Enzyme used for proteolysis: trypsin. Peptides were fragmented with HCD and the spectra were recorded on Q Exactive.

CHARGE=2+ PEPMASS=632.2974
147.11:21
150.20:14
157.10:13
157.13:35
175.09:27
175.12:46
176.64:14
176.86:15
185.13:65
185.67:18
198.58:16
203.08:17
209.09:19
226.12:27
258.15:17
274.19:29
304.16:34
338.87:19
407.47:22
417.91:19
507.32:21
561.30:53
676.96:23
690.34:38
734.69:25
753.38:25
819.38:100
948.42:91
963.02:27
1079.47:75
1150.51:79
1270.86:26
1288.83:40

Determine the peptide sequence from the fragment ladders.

The precursor ion (m/z 632.2974, charge 2+) has a neutral mass of 1262.580 Da.

y series from the C-terminal end, starting value H2O + H+ (19.018):
y1 175.12: +156.10 = R
y2 304.16: +129.04 = E
y4 561.30: +257.14 = perhaps E + K, or R + T (order unknown)
y5 690.34: +129.04 = E
y6 819.38: +129.04 = E
y7 948.42: +129.04 = E
y8 1079.47: +131.05 = M
y9 1150.51: +71.04 = A
Last y -> MH+ (whole peptide): 113.08 = L/I

From these steps alone: LAMEEE[257.14]ER. Mass does not tell L from I, so L stands for either.

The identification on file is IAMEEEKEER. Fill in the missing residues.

257.14: KE, 257.138 by calculation
Its calculated mass is 1262.581 Da, and the precursor gives 1262.580.

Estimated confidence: 99%
Marked peaks: a(2) (157.13); AM-CO internal (175.09); y(1) (175.12); b(2) (185.13); AM internal (203.08); EK internal (258.15); y(2) (304.16); y(4) (561.30); y(5) (690.34); y(6) (819.38); y(7) (948.42); y(8) (1079.47); y(9) (1150.51)